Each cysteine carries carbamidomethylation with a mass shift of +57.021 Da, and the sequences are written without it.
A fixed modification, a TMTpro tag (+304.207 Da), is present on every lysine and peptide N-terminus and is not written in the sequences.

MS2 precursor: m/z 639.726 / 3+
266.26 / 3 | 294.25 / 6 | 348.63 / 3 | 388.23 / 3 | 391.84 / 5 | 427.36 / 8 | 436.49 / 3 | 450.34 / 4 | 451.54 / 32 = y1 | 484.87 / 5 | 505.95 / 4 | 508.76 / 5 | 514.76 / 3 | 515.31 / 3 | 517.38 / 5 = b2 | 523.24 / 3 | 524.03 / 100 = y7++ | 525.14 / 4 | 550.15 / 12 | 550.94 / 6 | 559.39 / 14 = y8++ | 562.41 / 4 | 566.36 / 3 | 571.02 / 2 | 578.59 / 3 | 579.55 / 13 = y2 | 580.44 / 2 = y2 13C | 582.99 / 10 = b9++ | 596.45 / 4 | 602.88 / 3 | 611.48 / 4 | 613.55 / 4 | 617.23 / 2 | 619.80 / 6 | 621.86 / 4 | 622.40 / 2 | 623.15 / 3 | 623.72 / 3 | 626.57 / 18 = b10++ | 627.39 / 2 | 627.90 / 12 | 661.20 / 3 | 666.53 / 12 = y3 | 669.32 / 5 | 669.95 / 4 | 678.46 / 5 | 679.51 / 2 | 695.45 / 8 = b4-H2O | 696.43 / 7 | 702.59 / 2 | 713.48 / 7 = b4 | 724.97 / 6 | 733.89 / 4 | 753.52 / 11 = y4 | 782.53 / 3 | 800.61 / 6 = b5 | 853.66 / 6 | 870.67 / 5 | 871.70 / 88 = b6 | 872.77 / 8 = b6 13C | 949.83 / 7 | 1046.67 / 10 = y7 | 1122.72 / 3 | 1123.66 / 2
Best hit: VIPVSAPPVSSQK, 99%
Molecular formula: C75[13C]14H151N17[15N]4O24
Explained intensity: 63%
Bonds covered: 8 of 12
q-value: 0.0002
From protein: MAGUK p55 subfamily member 4 (Mpp4, Q6P7F1)
Taxon: Mus musculus
Neutral mass: 1916.156 Da

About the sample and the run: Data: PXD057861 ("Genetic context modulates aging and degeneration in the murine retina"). Taxonomy: Mus musculus. Proteins were subjected to digestion with trypsin. Which instrument and fragmentation? Orbitrap Eclipse and CID. The fragment scans are low resolution (about ±0.5 m/z).